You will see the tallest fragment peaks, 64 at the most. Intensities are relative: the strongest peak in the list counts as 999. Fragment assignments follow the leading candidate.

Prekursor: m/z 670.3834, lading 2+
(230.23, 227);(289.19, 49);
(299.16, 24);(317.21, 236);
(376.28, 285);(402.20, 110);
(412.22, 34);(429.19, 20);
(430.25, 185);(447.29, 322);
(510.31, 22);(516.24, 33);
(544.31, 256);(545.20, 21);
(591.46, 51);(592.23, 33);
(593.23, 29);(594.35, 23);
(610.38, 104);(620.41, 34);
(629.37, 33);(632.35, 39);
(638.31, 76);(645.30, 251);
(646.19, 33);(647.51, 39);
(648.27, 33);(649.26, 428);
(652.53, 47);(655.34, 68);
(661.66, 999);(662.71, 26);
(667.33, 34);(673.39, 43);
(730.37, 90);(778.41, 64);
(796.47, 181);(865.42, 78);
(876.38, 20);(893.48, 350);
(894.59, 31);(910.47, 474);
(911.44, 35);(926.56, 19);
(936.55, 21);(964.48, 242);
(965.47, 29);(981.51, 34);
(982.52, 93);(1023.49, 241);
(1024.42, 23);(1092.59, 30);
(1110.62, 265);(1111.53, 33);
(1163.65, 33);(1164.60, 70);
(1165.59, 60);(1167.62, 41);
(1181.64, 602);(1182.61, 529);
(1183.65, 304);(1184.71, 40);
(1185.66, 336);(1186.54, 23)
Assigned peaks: 376.28 = y1, 447.29 = y2, 610.38 = y3, 667.33 = y4, 796.47 = y5, 910.47 = y6, 1023.49 = y7, 317.21 = b1, 430.25 = b2, 544.31 = b3, 673.39 = b4, 730.37 = b5, 893.48 = b6, 964.48 = b7, 778.41 = y5-H2O, 412.22 = b2-H2O, 655.34 = b4-H2O, 876.38 = b6-NH3, 289.19 = a1, 402.20 = a2, 516.24 = a3, 645.30 = a4, 865.42 = a6, 661.66 = precursor-H2O++, 545.20 = b3 isotope, 894.59 = b6 isotope, 911.44 = y6 isotope, 965.47 = b7 isotope, 1024.42 = y7 isotope
What it could be: {"[TMT6plex]-SINEGYAK[TMT6plex]": "medium", "[TMT6plex]-SLNEGYAK[TMT6plex]": "very low"}
Leucine and isoleucine cannot be told apart here.
Observed mass: 1338.752 Da

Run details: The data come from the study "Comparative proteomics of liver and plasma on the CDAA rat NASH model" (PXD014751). The sample originates from Rattus norvegicus. Enzyme used for proteolysis: trypsin. Acquired on Orbitrap Fusion Lumos with CID. Fragment tolerance: 0.5 m/z.